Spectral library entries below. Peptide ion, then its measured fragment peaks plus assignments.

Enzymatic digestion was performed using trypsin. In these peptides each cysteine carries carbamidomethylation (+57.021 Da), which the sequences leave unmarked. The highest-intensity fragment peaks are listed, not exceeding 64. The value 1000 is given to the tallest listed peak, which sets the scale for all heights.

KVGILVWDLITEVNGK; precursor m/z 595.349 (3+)
[84.09] 292
[86.10] 752
[129.10] 135 "y1-H2O"
[129.12] 99
[147.12] 99
[159.10] 247
[159.11] 100
[170.07] 169
[171.12] 102
[183.13] 100
[183.16] 112
[185.10] 111
[187.09] 113
[197.18] 122
[201.13] 225
[203.11] 370
[204.13] 101 "y2"
[204.14] 191
[227.19] 91
[229.13] 132
[231.10] 144
[231.11] 157
[256.14] 100
[270.19] 179
[283.15] 202
[284.21] 419
[285.09] 270
[285.11] 247
[301.15] 347 "y3-NH3"
[301.17] 146
[302.13] 359
[318.19] 641 "y3"
[326.17] 138
[330.18] 157
[370.28] 100 "a4"
[383.28] 133
[398.29] 111 "b4"
[400.23] 157 "y4-NH3"
[401.19] 179 "internal-VWD"
[415.20] 156 "internal-WDL"
[417.25] 225 "y4"
[417.26] 213
[483.37] 289 "a5"
[511.26] 103
[511.36] 213 "b5"
[546.29] 122 "y5"
[569.35] 92 "b10^2"
[582.42] 100
[592.42] 92 "b6-H2O"
[610.41] 234
[610.43] 259 "b6"
[610.46] 151
[629.33] 164 "y6-H2O"
[647.33] 1000 "y6"
[647.36] 258
[760.39] 158
[760.42] 191 "y7"
[775.42] 143
[911.52] 439 "b8"
[911.56] 112
[979.62] 94
[1024.58] 100
[1024.61] 191 "b9"
[1024.65] 123
Confidence: high